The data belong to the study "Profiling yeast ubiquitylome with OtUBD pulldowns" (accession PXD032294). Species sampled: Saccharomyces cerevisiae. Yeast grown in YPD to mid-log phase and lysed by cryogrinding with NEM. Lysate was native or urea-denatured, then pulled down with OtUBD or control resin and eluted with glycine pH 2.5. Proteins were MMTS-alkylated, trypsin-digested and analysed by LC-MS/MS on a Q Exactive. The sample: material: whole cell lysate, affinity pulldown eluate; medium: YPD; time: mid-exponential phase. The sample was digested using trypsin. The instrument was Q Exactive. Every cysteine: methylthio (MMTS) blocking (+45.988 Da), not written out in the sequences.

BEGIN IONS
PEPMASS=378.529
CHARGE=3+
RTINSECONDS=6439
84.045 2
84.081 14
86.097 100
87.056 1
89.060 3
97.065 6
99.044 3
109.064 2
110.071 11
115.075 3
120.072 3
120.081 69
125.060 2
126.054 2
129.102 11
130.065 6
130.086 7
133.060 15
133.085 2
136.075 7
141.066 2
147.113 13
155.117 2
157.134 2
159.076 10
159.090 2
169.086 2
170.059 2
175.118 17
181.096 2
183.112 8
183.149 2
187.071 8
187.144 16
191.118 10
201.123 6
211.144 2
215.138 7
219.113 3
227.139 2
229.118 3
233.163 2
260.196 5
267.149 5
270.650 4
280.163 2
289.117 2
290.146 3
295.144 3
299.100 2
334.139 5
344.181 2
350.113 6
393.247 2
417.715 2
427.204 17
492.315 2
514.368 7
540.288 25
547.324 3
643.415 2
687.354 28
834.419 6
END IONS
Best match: LDAFFLHDR
Match confidence: confident
Other candidates: none found
Explained intensity: 64%
Bond coverage: 7 of 8
Protein: Probable trehalase (NTH2, P35172)
Position in protein: 491-499
Taxon: Saccharomyces cerevisiae
Stretches of unproven order: L1-D2
Fragment annotation: 86.10 is imm L/I, 110.07 is imm H, 120.08 is imm F, 159.08 is internal-DA-CO, 175.12 is y1, 187.07 is internal-DA, 191.12 is internal-AF-CO, 201.12 is a2, 219.11 is internal-AF, 229.12 is b2, 267.15 is internal-FF-CO, 270.65 is y4^2, 290.15 is y2, 295.14 is internal-FF, 334.14 is internal-DAF, 344.18 is y5^2, 417.72 is y6^2, 427.20 is y3, 540.29 is y4, 687.35 is y5, 834.42 is y6